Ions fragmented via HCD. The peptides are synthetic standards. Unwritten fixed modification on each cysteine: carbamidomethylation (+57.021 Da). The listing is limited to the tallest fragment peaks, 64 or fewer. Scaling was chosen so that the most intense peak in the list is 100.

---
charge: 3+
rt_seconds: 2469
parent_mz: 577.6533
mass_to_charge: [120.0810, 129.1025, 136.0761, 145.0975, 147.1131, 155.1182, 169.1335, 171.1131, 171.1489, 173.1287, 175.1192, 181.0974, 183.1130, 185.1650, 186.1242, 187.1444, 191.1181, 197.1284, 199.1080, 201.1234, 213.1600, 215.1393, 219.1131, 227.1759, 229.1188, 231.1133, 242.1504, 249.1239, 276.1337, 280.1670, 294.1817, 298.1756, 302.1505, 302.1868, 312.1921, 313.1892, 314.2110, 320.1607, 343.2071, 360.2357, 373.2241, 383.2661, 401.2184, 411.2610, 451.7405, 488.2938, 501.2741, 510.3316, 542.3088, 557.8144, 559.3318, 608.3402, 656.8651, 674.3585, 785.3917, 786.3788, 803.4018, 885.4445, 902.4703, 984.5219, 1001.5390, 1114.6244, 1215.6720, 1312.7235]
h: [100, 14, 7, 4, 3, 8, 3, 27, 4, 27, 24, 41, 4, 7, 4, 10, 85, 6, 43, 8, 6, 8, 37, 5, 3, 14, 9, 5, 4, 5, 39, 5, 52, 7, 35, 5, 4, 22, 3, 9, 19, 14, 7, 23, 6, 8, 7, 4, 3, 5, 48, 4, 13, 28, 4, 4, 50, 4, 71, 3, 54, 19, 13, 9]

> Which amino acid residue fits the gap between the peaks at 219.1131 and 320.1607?
The observed gap, 101.0476, agrees with the residue mass of threonine (T), 101.0477.

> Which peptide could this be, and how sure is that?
{"AFTVPTIVVEDAQGKR": 0.99}

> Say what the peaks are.
imm F: 120.08
VP-CO internal: 169.13
PT-CO internal: 171.11
TV-CO internal: 173.13
y1: 175.12
PT-H2O internal: 181.10
TV-H2O internal: 183.11
IV-CO internal: 185.17
GK internal: 186.12
TI-CO internal: 187.14
a2: 191.12
VP internal: 197.13
PT internal: 199.11
TV internal: 201.12
IV internal: 213.16
TI internal: 215.14
b2: 219.11
VE internal: 229.12
FT-H2O internal: 231.11
FT internal: 249.12
y5++: 280.17
PTI-H2O internal: 294.18
TVP internal: 298.18
b3-H2O: 302.15
PTI internal: 312.19
b3: 320.16
y3-NH3: 343.21
y3: 360.24
b4-H2O: 401.22
VPTI internal: 411.26
y8++: 451.74
y4: 488.29
y9++: 501.27
PTIVV internal: 510.33
y5-NH3: 542.31
y10++: 557.81
y5: 559.33
y11++: 608.34
y12++: 656.87
y6: 674.36
y7-H2O: 785.39
y7-NH3: 786.38
y7: 803.40
y8-NH3: 885.44
y8: 902.47
y9: 1001.54
y10: 1114.62
y11: 1215.67
y12: 1312.72

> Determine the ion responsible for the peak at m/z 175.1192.
Ion: y1. m/z: 175.1192. Corresponds to the last residue (R), charge 1+.